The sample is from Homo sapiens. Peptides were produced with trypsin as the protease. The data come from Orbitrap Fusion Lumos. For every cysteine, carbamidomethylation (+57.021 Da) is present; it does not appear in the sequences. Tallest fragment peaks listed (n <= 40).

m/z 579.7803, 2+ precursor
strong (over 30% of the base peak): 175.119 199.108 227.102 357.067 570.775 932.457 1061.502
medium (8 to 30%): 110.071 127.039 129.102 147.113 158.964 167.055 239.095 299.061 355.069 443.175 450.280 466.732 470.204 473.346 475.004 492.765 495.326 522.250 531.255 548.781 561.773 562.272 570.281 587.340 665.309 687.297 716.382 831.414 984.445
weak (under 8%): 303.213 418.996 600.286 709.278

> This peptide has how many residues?
9 residues.

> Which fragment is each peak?
mz,ion
932.457,y7
570.775,precursor-H2O²⁺
227.102,b2
1061.502,y8
175.119,y1
199.108,a2
466.732,y7²⁺
587.340,y4
716.382,y5
531.255,y8²⁺
110.071,Imm-H
831.414,y6
443.175,b4
522.250,y8-H2O²⁺
984.445,b8
450.280,y3
303.213,y2
709.278,b6

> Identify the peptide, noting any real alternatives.
PETDEHFKR
Certainty: 99%

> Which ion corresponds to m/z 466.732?
m/z 466.732 is assigned as y7²⁺, that is, the last 7 residues (TDEHFKR), charge 2+.

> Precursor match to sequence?
The calculated m/z comes out at 579.7805, for an error of -0.4 ppm.